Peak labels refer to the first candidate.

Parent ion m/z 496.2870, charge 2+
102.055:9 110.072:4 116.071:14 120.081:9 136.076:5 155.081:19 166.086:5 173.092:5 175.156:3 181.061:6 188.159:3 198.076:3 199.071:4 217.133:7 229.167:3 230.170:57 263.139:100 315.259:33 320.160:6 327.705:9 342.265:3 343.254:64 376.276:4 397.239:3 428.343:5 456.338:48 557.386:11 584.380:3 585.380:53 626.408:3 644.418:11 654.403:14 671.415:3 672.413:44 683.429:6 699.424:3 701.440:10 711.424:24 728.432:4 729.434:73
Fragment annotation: 166.086 is y1, 263.139 is y2, 320.160 is y3, 343.254 is b1, 456.338 is b2, 585.380 is b3, 672.413 is b4, 729.434 is b5, 654.403 is b4-H2O, 711.424 is b5-H2O, 315.259 is a1, 428.343 is a2, 557.386 is a3, 644.418 is a4, 701.440 is a5, 155.081 is int. GP, 102.055 is immonium E, 120.081 is immonium F, 230.170 is cleaved tag
Proposed peptide: [TMT6plex]-ILESGPF [99%]
PTMs: a TMT 6/10/11-plex tag on the N-terminus; Monoisotopic mass: 990.5589 Da; Precursor mass error: +0.6 ppm; Explained intensity: 86%; From protein: Serotransferrin (TF, Q29443); Species: Bos taurus; Observed mass: 990.559 Da; Peptide ends: one end was not made by the enzyme

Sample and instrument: Species: Bos taurus. Experimental condition: material: serum. The peptides come from proteins digested with trypsin. Measured on Q Exactive.